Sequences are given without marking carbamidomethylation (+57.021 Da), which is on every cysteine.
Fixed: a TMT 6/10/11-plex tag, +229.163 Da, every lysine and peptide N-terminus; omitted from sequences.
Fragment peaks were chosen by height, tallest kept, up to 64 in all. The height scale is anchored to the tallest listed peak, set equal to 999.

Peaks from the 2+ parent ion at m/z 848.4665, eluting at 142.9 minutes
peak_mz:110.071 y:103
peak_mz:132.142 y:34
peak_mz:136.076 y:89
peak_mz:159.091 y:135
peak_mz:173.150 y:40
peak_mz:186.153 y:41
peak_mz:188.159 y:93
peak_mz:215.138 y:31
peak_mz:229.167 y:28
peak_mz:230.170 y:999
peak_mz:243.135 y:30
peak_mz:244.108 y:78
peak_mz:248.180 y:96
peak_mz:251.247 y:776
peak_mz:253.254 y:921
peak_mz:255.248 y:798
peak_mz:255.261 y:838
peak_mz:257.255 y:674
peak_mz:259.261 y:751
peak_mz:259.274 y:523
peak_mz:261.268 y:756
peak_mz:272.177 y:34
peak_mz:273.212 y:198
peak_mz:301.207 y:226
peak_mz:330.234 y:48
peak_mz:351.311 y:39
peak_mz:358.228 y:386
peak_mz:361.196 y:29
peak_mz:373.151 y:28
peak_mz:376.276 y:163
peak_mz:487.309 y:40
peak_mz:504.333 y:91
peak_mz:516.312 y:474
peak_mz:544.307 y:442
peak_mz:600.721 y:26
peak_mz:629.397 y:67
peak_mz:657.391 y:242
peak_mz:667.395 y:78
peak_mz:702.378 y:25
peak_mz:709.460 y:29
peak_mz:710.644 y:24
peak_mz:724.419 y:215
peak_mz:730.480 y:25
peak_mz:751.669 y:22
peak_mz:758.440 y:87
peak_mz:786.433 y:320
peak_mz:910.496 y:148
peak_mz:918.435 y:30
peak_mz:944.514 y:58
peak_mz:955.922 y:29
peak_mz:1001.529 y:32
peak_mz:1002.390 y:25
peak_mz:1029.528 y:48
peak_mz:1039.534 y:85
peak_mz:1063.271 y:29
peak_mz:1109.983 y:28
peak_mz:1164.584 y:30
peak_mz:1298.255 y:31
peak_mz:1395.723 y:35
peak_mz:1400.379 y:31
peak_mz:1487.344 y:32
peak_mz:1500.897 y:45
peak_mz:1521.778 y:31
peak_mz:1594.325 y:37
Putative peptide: AGWIEWGYQK
Match confidence: almost certain
Alternatives: none found
Precursor error: -0.1 ppm; Share of listed intensity explained: 39%; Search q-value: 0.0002; Species: Mytilus galloprovincialis; Observed mass: 1694.918 Da
Fragment annotation:
peak_mz:110.071 y:103 assignment:?
peak_mz:132.142 y:34 assignment:?
peak_mz:136.076 y:89 assignment:imm. Y
peak_mz:159.091 y:135 assignment:imm. W
peak_mz:173.150 y:40 assignment:?
peak_mz:186.153 y:41 assignment:?
peak_mz:188.159 y:93 assignment:?
peak_mz:215.138 y:31 assignment:?
peak_mz:229.167 y:28 assignment:?
peak_mz:230.170 y:999 assignment:whole tag
peak_mz:243.135 y:30 assignment:?
peak_mz:244.108 y:78 assignment:?
peak_mz:248.180 y:96 assignment:?
peak_mz:251.247 y:776 assignment:?
peak_mz:253.254 y:921 assignment:?
peak_mz:255.248 y:798 assignment:?
peak_mz:255.261 y:838 assignment:?
peak_mz:257.255 y:674 assignment:?
peak_mz:259.261 y:751 assignment:?
peak_mz:259.274 y:523 assignment:?
peak_mz:261.268 y:756 assignment:?
peak_mz:272.177 y:34 assignment:?
peak_mz:273.212 y:198 assignment:a1
peak_mz:301.207 y:226 assignment:b1
peak_mz:330.234 y:48 assignment:a2
peak_mz:351.311 y:39 assignment:?
peak_mz:358.228 y:386 assignment:b2
peak_mz:361.196 y:29 assignment:?
peak_mz:373.151 y:28 assignment:internal EWG
peak_mz:376.276 y:163 assignment:y1
peak_mz:487.309 y:40 assignment:y2-NH3
peak_mz:504.333 y:91 assignment:y2
peak_mz:516.312 y:474 assignment:a3
peak_mz:544.307 y:442 assignment:b3
peak_mz:600.721 y:26 assignment:?
peak_mz:629.397 y:67 assignment:a4
peak_mz:657.391 y:242 assignment:b4
peak_mz:667.395 y:78 assignment:y3
peak_mz:702.378 y:25 assignment:?
peak_mz:709.460 y:29 assignment:?
peak_mz:710.644 y:24 assignment:?
peak_mz:724.419 y:215 assignment:y4
peak_mz:730.480 y:25 assignment:?
peak_mz:751.669 y:22 assignment:?
peak_mz:758.440 y:87 assignment:a5
peak_mz:786.433 y:320 assignment:b5
peak_mz:910.496 y:148 assignment:y5
peak_mz:918.435 y:30 assignment:?
peak_mz:944.514 y:58 assignment:?
peak_mz:955.922 y:29 assignment:?
peak_mz:1001.529 y:32 assignment:?
peak_mz:1002.390 y:25 assignment:?
peak_mz:1029.528 y:48 assignment:b7
peak_mz:1039.534 y:85 assignment:y6
peak_mz:1063.271 y:29 assignment:?
peak_mz:1109.983 y:28 assignment:?
peak_mz:1164.584 y:30 assignment:?
peak_mz:1298.255 y:31 assignment:?
peak_mz:1395.723 y:35 assignment:y9
peak_mz:1400.379 y:31 assignment:?
peak_mz:1487.344 y:32 assignment:?
peak_mz:1500.897 y:45 assignment:?
peak_mz:1521.778 y:31 assignment:?
peak_mz:1594.325 y:37 assignment:?

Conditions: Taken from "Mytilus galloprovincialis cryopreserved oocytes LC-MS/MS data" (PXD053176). Organism of origin: Mytilus galloprovincialis. The peptides come from proteins digested with trypsin. The measurements were made on LTQ Orbitrap Elite.